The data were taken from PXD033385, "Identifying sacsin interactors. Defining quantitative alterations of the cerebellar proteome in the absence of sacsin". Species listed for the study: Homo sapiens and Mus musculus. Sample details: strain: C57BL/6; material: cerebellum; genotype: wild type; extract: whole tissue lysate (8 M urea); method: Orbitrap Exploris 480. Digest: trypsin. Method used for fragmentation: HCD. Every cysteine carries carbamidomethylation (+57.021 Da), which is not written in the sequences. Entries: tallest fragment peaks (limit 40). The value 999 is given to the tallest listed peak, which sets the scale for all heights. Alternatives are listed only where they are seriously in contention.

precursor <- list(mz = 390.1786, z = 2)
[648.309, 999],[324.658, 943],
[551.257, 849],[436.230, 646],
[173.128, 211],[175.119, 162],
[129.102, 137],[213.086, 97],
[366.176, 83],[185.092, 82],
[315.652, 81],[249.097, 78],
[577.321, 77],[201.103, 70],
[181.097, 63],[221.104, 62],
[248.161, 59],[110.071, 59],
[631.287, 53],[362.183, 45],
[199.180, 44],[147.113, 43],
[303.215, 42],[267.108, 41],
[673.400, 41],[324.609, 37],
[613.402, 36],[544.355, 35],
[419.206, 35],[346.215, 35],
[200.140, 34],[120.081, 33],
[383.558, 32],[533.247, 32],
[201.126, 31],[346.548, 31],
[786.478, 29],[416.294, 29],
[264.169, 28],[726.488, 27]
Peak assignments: Imm-F = 120.081; y1 = 175.119; int(PD-CO) = 185.092; a2 = 201.103; int(PD) = 213.086; y6-H2O 2+ = 315.652; y6 2+ = 324.658; y3-NH3 = 362.183; y4-NH3 = 419.206; y4 = 436.230; y5-H2O = 533.247; y5 = 551.257; y6-NH3 = 631.287; y6 = 648.309
Assignment: MPDGGFR, 99%
Modifications: none
Calculated monoisotopic mass: 778.3432 Da
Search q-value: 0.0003
Measured neutral mass: 778.343 Da
Residues whose order the peaks leave open: G4-F6